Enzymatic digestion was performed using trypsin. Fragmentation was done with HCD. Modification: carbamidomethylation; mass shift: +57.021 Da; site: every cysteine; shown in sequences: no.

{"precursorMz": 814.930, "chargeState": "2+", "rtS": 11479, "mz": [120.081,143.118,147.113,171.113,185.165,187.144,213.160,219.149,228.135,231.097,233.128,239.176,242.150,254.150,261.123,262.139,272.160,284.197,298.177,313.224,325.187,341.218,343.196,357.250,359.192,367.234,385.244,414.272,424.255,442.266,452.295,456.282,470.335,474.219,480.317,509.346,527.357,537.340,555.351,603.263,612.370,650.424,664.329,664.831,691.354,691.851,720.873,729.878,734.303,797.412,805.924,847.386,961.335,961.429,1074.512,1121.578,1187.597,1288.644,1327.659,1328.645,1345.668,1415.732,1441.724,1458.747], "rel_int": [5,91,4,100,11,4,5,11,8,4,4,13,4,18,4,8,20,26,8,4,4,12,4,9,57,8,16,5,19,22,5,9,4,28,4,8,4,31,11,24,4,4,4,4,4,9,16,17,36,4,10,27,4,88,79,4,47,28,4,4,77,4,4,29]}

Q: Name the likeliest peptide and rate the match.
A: AVLGTLLNLMEDPDK
Estimated confidence: almost certain

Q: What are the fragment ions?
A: {"171.11": "b2", "143.12": "a2", "961.43": "y8", "1074.51": "y9", "1345.67": "y12", "359.19": "y3", "1187.60": "y10", "734.30": "y6", "537.34": "b6-H2O", "1458.75": "y13", "1288.64": "y11", "474.22": "y4", "847.39": "y7", "284.20": "b3", "603.26": "y5", "442.27": "b5", "272.16": "int. LGT", "424.26": "b5-H2O", "254.15": "int. LGT-H2O", "729.88": "y13(2+)", "720.87": "y13-H2O(2+)", "385.24": "int. LGTL", "341.22": "b4", "555.35": "b6", "185.17": "int. VL-CO", "805.92": "precursor-H2O(2+)", "262.14": "y2", "228.14": "int. LN", "414.27": "a5", "213.16": "int. VL", "1327.66": "y12-H2O", "147.11": "y1", "664.83": "y12-H2O(2+) iso1", "313.22": "a4", "527.36": "a6", "1441.72": "y13-NH3", "664.33": "y12-H2O(2+)", "650.42": "b7-H2O", "1328.65": "y12-NH3"}

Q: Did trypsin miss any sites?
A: The peptide contains none.

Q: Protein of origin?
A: Serine/threonine-protein kinase ATR (ATR, Q13535), residues 804 to 818.